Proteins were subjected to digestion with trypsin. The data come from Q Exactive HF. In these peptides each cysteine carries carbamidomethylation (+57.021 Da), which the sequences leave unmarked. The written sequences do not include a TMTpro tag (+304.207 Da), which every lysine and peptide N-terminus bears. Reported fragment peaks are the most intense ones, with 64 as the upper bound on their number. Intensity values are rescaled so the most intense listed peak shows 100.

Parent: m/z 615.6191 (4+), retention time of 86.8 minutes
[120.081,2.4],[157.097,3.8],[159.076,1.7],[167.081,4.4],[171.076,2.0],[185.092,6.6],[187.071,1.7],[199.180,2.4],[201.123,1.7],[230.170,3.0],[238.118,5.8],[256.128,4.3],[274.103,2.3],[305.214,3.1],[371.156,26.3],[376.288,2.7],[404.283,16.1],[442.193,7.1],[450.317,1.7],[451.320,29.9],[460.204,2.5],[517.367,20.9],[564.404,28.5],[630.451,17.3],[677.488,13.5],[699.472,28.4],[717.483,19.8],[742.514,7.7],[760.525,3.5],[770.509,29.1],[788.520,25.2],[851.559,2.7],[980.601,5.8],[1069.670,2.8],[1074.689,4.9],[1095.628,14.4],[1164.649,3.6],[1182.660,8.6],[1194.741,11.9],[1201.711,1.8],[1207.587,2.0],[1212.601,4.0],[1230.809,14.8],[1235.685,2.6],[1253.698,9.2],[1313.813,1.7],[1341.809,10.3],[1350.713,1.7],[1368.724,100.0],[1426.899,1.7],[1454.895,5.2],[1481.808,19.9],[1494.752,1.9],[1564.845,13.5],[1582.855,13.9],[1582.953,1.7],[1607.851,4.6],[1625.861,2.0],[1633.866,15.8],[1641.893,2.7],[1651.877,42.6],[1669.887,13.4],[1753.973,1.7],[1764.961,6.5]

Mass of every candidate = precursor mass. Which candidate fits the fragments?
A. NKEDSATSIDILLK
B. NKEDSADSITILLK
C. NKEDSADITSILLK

NKEDSADITSILLK (C). How many b and y ions match? 9 for A, 10 for B and 12 for C.

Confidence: very high
Fragment annotation: 159.076 -> internal-SA; 187.071 -> internal-AD; 201.123 -> internal-SI; 274.103 -> internal-DSA; 305.214 -> cleaved tag; 451.320 -> y1+; 564.404 -> y2+; 677.488 -> y3+; 851.559 -> b2+; 980.601 -> b3+; 1095.628 -> b4+; 1164.649 -> b5-H2O+; 1182.660 -> b5+; 1235.685 -> b6-H2O+; 1253.698 -> b6+; 1350.713 -> b7-H2O+; 1368.724 -> b7+; 1481.808 -> b8+; 1564.845 -> b9-H2O+; 1582.855 -> b9+; 1641.893 -> a10+; 1651.877 -> b10-H2O+; 1669.887 -> b10+; 1764.961 -> b11-H2O+